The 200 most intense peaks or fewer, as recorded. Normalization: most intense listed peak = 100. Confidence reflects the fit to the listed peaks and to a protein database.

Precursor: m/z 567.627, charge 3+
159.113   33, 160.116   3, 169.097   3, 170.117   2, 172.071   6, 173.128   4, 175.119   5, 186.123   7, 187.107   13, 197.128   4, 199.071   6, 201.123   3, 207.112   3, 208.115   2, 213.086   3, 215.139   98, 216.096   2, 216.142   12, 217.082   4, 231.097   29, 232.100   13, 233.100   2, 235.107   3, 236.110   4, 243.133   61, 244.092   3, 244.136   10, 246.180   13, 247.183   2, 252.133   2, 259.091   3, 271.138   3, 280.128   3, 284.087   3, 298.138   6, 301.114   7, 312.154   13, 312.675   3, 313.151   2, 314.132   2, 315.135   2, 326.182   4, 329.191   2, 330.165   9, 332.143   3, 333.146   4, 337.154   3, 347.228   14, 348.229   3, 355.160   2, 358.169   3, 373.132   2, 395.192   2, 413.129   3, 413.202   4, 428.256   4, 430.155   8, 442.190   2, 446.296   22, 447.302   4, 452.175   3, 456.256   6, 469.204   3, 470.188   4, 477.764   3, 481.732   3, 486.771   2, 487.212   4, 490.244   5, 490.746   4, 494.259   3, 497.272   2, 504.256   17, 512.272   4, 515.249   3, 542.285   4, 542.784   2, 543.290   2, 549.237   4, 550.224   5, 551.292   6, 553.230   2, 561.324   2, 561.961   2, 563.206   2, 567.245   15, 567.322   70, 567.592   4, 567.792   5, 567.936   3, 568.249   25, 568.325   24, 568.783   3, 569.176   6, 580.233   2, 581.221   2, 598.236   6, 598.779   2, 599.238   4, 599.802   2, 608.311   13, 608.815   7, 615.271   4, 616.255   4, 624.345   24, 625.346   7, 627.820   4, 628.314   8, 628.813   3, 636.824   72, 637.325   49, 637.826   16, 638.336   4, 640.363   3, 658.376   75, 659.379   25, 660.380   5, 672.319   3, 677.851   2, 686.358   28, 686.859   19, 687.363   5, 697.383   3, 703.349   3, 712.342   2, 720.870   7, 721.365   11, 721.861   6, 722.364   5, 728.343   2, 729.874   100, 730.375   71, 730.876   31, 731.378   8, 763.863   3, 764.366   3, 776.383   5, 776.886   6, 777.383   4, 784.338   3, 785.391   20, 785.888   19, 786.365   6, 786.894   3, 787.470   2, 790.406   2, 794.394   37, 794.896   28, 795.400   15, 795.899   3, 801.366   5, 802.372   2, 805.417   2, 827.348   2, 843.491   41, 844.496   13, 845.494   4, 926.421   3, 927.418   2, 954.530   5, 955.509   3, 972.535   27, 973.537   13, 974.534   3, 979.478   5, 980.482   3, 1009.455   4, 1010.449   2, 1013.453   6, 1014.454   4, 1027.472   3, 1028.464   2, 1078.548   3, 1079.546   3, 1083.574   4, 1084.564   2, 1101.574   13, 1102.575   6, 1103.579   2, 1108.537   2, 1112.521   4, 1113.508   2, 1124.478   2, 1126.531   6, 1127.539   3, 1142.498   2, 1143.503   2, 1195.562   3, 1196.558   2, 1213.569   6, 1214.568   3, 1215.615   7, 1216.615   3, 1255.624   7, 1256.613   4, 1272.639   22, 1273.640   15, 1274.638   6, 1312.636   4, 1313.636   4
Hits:
1. IESVGNEEGKPDVTVK | 99%
PTMs: none | Molecular formula: C72H121N19O28 | Matched intensity: 72% | Observed mass: 1699.859 Da
Interpreted peaks:
159.113  internal SV-CO
160.116  internal SV-CO iso1
169.097  internal SV-H2O
172.071  internal GN
173.128  internal VT-CO
186.123  internal GK
187.107  internal SV
199.071  internal ES-H2O
201.123  internal VT
213.086  internal PD
215.139  a2
216.096  internal NE-CO
216.142  a2 iso1
217.082  internal ES
231.097  internal EE-CO
243.133  b2
244.092  internal NE
244.136  b2 iso1
246.180  y2
247.183  y2 iso1
259.091  internal EE
271.138  internal VGN
301.114  internal GNE
312.154  b3-H2O
330.165  b3
347.228  y3
348.229  y3 iso1
358.169  internal SVGN
373.132  internal NEE
413.202  internal PDVT
430.155  internal GNEE
446.296  y4
447.302  y4 iso1
477.764  y9-H2O²⁺
486.771  y9²⁺
512.272  internal PDVTV
542.285  y10-H2O²⁺
542.784  y10-H2O²⁺ iso1
543.290  y10-H2O²⁺ iso2
551.292  y10²⁺
561.324  y5
599.802  y11-NH3²⁺
608.311  y11²⁺
608.815  y11²⁺ iso1
627.820  y12-H2O²⁺
628.314  y12-NH3²⁺
628.813  y12-NH3²⁺ iso1
636.824  y12²⁺
637.325  y12²⁺ iso1
637.826  y12²⁺ iso2
640.363  y6-H2O
658.376  y6
659.379  y6 iso1
660.380  y6 iso2
677.851  y13-NH3²⁺
686.358  y13²⁺
686.859  y13²⁺ iso1
687.363  y13²⁺ iso2
720.870  y14-H2O²⁺
721.365  y14-NH3²⁺
721.861  y14-NH3²⁺ iso1
722.364  y14-NH3²⁺ iso2
728.343  b14²⁺
729.874  y14²⁺
730.375  y14²⁺ iso1
730.876  y14²⁺ iso2
731.378  y14²⁺ iso3
785.391  y15-H2O²⁺
785.888  y15-H2O²⁺ iso1
794.394  y15²⁺
794.896  y15²⁺ iso1
795.400  y15²⁺ iso2
795.899  y15²⁺ iso3
843.491  y8
844.496  y8 iso1
845.494  y8 iso2
954.530  y9-H2O
955.509  y9-NH3
972.535  y9
973.537  y9 iso1
974.534  y9 iso2
1083.574  y10-H2O
1101.574  y10
1102.575  y10 iso1
1103.579  y10 iso2
1215.615  y11
1216.615  y11 iso1
1255.624  y12-NH3
1272.639  y12
1273.640  y12 iso1
1274.638  y12 iso2

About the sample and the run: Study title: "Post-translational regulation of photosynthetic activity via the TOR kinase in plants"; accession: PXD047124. The sample derives from Nicotiana benthamiana. Sample conditions: material: leaf; treatment: AZD-8055 (TOR inhibitor); dose: 10 µM. Proteins were proteolysed with trypsin. The mass spectrometer used was Q Exactive, with HCD as the fragmentation method.